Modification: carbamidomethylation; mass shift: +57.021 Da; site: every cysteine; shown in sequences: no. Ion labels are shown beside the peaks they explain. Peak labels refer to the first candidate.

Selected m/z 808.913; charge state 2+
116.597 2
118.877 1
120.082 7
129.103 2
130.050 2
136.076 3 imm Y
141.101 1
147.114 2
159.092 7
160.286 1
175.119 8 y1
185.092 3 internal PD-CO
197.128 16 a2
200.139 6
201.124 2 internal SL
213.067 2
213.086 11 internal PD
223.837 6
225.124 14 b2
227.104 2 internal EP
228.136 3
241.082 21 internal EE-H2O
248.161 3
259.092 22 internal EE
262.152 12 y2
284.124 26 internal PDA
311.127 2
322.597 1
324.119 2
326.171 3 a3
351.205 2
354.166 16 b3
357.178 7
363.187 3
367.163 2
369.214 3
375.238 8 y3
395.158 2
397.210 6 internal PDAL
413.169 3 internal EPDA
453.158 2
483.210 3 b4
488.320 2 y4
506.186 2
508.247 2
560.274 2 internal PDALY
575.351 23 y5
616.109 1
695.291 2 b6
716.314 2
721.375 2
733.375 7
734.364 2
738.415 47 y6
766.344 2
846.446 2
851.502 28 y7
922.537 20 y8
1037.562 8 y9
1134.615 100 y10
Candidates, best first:
* (-17.03)-QLEEPDALYSLISR | 99%
Mods: cyclisation to pyroglutamate on the N-terminus; Calculated monoisotopic mass: 1615.8094 Da; Neutral mass: 1615.811 Da; Order not shown by the fragments: Q1-L2

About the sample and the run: The sample was taken from Verticillium dahliae JR2. Sample conditions: strain: JR2; material: mycelium; medium: simulated xylem medium; time: 2 days; extract: GFP pull-down eluate. Proteins were digested with trypsin. What were the spectra measured on? Q Exactive HF. Fragment m/z values are singly charged equivalents where a charge could be assigned, and as recorded otherwise.